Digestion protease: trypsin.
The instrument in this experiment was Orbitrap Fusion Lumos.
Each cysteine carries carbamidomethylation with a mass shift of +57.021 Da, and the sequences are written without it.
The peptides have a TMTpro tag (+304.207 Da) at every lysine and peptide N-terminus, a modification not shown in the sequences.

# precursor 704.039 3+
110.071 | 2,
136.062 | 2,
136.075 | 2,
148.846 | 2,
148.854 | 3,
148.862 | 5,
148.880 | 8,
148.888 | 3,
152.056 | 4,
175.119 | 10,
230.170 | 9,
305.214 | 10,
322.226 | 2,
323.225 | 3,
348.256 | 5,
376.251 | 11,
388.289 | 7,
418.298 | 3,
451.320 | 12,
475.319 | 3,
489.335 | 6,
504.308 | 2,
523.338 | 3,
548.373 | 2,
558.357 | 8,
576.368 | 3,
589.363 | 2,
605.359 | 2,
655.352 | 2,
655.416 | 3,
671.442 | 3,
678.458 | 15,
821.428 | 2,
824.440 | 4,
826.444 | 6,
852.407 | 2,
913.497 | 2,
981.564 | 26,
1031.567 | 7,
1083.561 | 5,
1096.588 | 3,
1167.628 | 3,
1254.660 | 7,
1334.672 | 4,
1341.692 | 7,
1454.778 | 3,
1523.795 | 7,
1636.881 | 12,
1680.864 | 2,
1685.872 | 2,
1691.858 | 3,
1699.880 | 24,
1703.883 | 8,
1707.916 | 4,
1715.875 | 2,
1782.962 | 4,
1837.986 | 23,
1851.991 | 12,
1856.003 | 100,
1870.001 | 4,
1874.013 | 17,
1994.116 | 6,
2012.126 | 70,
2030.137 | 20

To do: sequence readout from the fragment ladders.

The uncharged mass of the precursor at m/z 704.039 (3+) is 2109.095 Da.

The y ions, taken from the C-terminus, build up from water plus a proton (19.018):
y1 175.119: +156.101 = R
y3 678.458: +503.339 = a gap consistent with A + K(+304.21)
y 981.564: +303.106 = a stretch of undetermined residues
y 1096.588: +115.024 = D
y 1167.628: +71.040 = A
y 1254.660: +87.032 = S
y 1341.692: +87.032 = S
y 1454.778: +113.086 = L/I
Whole peptide (MH+) minus the last y ion: 655.32 = a stretch of undetermined residues

Starting from a proton (1.007), the b series reads from the N-terminus:
b1 376.251: +375.244 = A with the terminal +304.21
b2 489.335: +113.084 = L/I

From b 489.335, y 1454.778 and the neutral mass: 167.00 = S(+79.97)

Sequence with mass gaps: ALS[Phospho]LSSAD[303.106 Da][503.339 Da]R. Leu and Ile weigh the same, so both are written L.

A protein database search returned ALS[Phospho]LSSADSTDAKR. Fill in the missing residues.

Gap 303.106 -> STD (303.107)
Gap 503.339 -> AK[TMTpro] (503.339)
Peptide mass: 2109.096 Da (calculated).

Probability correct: 95%
Interpreted peaks: 175.119 y1; 305.214 tag ion; 348.256 a1; 376.251 b1; 489.335 b2; 558.357 b3-H3PO4; 671.442 b4-H3PO4; 678.458 y3; 981.564 y6; 1031.567 b8-H3PO4; 1096.588 y7; 1167.628 y8; 1254.660 y9; 1334.672 b11-H3PO4; 1341.692 y10; 1454.778 y11; 1523.795 y12-H3PO4; 1636.881 y13-H3PO4